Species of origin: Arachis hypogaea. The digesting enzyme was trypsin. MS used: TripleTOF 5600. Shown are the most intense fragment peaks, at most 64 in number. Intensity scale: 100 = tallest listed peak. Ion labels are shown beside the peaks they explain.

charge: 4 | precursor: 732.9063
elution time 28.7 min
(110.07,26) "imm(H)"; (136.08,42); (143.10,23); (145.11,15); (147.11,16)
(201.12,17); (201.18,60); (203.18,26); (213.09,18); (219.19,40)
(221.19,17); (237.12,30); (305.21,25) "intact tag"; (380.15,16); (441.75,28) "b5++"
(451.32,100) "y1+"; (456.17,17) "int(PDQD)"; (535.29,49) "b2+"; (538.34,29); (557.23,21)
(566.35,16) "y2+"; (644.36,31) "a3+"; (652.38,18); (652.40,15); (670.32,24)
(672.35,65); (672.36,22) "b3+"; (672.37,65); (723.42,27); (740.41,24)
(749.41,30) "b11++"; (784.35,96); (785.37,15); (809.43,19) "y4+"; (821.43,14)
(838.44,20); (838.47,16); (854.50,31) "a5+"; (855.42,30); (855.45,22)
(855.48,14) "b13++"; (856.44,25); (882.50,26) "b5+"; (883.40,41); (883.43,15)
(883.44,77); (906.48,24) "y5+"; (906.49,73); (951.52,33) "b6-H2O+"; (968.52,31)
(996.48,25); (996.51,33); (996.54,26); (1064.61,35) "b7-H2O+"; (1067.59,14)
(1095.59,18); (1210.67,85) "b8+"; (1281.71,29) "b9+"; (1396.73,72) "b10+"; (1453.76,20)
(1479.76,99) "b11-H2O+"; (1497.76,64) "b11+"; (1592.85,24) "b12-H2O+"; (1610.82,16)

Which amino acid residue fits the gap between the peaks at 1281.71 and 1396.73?
With a residue mass of 115.03, aspartate (D) matches the gap of 115.02.

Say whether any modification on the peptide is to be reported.
Yes, the peptide has an iTRAQ 8-plex tag on the N-terminus and an iTRAQ 8-plex tag on K21.

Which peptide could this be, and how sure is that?
(+304.21)-TEHPISLQADTLVVLTPDQDK(+304.21), probability 99%